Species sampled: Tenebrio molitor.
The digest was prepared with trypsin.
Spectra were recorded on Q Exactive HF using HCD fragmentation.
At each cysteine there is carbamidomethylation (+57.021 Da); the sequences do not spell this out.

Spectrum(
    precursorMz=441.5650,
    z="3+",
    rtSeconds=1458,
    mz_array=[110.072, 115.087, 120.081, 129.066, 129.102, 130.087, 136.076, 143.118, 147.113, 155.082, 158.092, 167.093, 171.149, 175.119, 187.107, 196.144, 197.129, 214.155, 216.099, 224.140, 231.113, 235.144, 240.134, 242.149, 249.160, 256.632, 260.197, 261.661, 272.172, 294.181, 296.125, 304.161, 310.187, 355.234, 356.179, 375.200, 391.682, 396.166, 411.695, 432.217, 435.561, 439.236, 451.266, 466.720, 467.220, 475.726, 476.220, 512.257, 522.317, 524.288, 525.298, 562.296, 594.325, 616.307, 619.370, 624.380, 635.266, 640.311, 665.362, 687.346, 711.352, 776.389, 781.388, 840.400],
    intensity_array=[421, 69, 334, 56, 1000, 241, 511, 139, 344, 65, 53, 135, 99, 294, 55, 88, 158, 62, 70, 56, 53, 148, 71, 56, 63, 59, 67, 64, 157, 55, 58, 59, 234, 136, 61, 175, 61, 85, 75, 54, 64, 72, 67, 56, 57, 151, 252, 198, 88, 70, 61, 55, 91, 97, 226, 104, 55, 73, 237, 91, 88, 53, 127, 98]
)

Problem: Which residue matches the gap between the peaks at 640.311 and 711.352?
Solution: Gap of 71.041 observed, consistent with residue mass 71.037 for alanine (A).

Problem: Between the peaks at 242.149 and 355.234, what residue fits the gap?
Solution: Subtraction gives 113.085, which matches the residue mass of leucine or isoleucine (L/I) (113.084).

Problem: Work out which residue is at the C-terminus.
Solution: R = arginine.

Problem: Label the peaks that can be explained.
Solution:
110.072 Imm-H
158.092 y1-NH3
175.119 y1
214.155 a2
224.140 b2-H2O
242.149 b2
256.632 y4 2+
304.161 y2
355.234 b3
356.179 y6 2+
375.200 y3
411.695 y7-H2O 2+
435.561 parent-H2O 3+
475.726 y8-H2O 2+
476.220 y8-NH3 2+
512.257 y4
594.325 b5-H2O
640.311 y5
665.362 b6-H2O
711.352 y6
840.400 y7

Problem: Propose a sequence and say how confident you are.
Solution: QLIQEAQHAER (confidence 99%)